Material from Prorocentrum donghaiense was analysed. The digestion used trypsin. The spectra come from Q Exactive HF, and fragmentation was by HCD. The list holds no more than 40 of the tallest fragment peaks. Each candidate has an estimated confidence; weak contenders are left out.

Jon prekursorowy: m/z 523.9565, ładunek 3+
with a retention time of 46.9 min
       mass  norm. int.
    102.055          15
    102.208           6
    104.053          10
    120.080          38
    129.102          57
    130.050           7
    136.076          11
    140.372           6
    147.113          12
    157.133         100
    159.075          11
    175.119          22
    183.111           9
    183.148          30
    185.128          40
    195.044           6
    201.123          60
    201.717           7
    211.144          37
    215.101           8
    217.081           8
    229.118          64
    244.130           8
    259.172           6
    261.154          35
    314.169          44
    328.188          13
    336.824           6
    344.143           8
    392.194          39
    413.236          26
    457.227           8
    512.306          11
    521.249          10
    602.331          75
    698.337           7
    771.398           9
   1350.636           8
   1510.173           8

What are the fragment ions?
* 147.113 = y1
* 261.154 = y2
* 392.194 = y3
* 602.331 = y5
* 185.128 = b2
* 314.169 = b3
* 413.236 = b4
* 512.306 = b5
* 129.102 = y1-H2O
* 244.130 = y2-NH3
* 157.133 = a2
* 183.148 = IP-CO internal
* 201.123 = EV-CO internal
* 211.144 = IP internal
* 215.101 = VD internal
* 229.118 = EV internal
* 328.188 = EVV internal
* 344.143 = EVD internal
* 457.227 = EVVE internal
* 102.055 = Imm-E
* 104.053 = Imm-M

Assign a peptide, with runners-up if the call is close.
AIEVVEVDIPIMNK
Match probability: 99%

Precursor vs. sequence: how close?
Calculated m/z: 523.9567; error: -0.5 ppm.

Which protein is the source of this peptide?
Thioredoxin domain-containing protein (PCOR1329_LOCUS66999, A0ABN9WG22, Prorocentrum cordatum), residues 110 to 123 (not unique: other genes encoding it, 1).

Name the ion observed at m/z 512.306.
Identity of m/z 512.306: b5 - the first 5 residues (AIEVV), charge 1+.

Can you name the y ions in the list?
y1, y2, y3 and y5.